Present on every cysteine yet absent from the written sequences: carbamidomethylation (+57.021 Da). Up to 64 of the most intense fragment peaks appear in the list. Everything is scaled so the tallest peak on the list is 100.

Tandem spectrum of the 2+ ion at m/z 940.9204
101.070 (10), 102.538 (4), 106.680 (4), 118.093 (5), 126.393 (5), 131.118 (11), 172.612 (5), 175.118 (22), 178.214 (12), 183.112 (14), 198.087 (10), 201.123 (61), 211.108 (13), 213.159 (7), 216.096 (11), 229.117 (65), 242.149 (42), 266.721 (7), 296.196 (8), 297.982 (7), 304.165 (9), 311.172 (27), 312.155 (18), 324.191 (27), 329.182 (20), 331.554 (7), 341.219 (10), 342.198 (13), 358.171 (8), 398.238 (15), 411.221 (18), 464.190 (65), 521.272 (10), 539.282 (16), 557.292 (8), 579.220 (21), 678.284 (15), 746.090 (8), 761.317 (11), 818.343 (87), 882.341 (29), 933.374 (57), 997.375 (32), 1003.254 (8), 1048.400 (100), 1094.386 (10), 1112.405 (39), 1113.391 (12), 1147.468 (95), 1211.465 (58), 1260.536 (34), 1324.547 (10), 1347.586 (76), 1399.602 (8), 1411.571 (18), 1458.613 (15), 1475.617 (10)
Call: EVLQSLVDDGM(+15.99)VDCER [99%]
Mods: oxidation on M11; Calculated monoisotopic mass: 1879.8292 Da; Intensity explained: 81%; Measured neutral mass: 1879.826 Da
Assigned peaks: 1048.400 is y9-CH4SO, 1147.468 is y10-CH4SO, 818.343 is y14-NH3 2+, 1347.586 is y12-CH4SO, 464.190 is y3, 229.117 is b2, 201.123 is a2, 1211.465 is y10, 933.374 is y8-CH4SO, 242.149 is int. LQ, 1112.405 is y9, 997.375 is y8, 882.341 is y7, 311.172 is int. LQS-H2O, 324.191 is b3-H2O, 175.118 is y1, 579.220 is y4, 329.182 is int. LQS, 1411.571 is y12, 539.282 is b5-H2O, 678.284 is y5, 342.198 is b3, 211.108 is b2-H2O, 761.317 is y13-H2O 2+, 216.096 is int. QS, 341.219 is int. VLQ, 1324.547 is y11, 101.070 is imm Q, 198.087 is int. QS-H2O, 1094.386 is y9-H2O, 304.165 is y2, 557.292 is b5, 213.159 is int. VL

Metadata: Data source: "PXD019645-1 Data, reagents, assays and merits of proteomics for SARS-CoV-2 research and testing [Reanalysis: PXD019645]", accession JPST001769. Cell line proteomes, likely fractionated for deep coverage and in part stable isotope labelled; LC-MS/MS on Orbitrap Fusion Lumos; reprocessed with MaxQuant. The digestion used trypsin. Instrument of acquisition: Orbitrap Fusion Lumos.